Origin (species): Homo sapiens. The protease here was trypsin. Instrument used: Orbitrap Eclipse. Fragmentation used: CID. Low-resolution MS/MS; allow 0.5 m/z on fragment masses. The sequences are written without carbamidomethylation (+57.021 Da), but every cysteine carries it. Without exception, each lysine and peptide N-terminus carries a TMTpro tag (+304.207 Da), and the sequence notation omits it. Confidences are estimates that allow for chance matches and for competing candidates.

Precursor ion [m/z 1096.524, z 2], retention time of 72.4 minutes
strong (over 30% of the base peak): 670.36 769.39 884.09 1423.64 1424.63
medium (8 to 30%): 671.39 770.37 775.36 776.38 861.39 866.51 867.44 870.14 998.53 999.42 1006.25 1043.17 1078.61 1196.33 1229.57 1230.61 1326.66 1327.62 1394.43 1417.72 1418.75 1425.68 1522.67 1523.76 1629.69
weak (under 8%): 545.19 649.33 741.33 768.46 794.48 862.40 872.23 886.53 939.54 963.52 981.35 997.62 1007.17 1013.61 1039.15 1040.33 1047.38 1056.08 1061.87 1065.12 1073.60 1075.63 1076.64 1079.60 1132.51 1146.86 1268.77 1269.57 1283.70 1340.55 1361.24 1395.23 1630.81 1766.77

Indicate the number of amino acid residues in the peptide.
Length: 16 residues.

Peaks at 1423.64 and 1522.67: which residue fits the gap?
The gap equals 99.03 and corresponds to valine (V), which has a residue mass of 99.07.

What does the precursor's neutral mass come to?
Neutral mass = 2 × (m/z − 1.00728) = 2191.033 Da.

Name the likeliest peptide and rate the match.
SYDVPPPPMEPDHPFY, confident

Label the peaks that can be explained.
  769.39 b4
  670.36 b3
  1423.64 y12
  1424.63 y12 M+1
  884.09 b13²⁺
  770.37 b4 M+1
  1523.76 y13 M+1
  1006.25 b15²⁺
  1522.67 y13
  671.39 b3 M+1
  775.36 y6
  866.51 b5
  1326.66 y11
  1417.72 b10
  1327.62 y11 M+1
  1229.57 y10
  1230.61 y10 M+1
  776.38 y6 M+1
  1418.75 b10 M+1
  867.44 b5 M+1
  1629.69 b12
  1132.51 y9
  545.19 y4-H2O
  1630.81 b12 M+1
  963.52 b6
  1766.77 b13
  886.53 y7-H2O

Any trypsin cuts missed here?
Zero.

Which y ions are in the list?
y6, y9, y10, y11, y12 and y13.